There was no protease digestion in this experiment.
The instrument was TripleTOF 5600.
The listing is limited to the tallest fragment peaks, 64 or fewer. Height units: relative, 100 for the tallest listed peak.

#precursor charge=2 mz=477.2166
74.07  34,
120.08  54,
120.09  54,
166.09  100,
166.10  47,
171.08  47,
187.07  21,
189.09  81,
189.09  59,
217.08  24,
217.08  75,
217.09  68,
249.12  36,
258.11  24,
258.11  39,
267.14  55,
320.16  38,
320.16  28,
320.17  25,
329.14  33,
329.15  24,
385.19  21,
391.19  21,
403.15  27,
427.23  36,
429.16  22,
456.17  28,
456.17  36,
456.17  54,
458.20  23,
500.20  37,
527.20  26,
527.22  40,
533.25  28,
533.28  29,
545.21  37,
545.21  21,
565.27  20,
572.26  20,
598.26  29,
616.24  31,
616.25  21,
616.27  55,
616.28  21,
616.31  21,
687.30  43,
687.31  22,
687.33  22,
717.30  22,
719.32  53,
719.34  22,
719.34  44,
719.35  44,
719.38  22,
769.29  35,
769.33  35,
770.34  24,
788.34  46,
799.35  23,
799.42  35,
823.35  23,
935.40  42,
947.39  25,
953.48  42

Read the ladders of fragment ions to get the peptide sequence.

At charge 2+, a precursor m/z of 477.2166 gives a neutral mass of 952.419 Da.

b ions in order from the N-terminus, measured from a proton (1.007):
b2 217.08: +216.07 = tentatively D + T, or E + S, order unknown
b 403.15: +186.07 = tentatively W, or A + D, or E + G, order unknown
b 545.21: +142.06 = perhaps A + A
b 616.25: +71.04 = A
b 687.30: +71.05 = A
b 788.34: +101.04 = T
MH+ - H2O - last b ion: 147.08 = F

These steps get as far as <216.07><186.07><142.06>AATF, leaving the gaps open.

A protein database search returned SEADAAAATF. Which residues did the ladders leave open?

216.07 Da is SE, whose residues add up to 216.075.
186.07 Da is AD, whose residues add up to 186.064.
142.06 Da is AA, whose residues add up to 142.074.
The peptide's calculated mass is 952.414 Da.

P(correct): 99%
Assignments: 166.09 (y1 +F), 217.08 (b2 +SE), 403.15 (b4 +AD), 545.21 (b6 +AA), 616.25 (b7 +A), 687.30 (b8 +A), 788.34 (b9 +T), 249.12 (y2-H2O), 320.16 (y3-H2O), 391.19 (y4-H2O), 533.28 (y6-H2O), 719.34 (y8-H2O), 456.17 (b5-H2O), 527.22 (b6-H2O), 770.34 (b9-H2O), 189.09 (a2), 258.11 (internal ADA), 329.15 (internal ADAA), 120.08 (immonium F)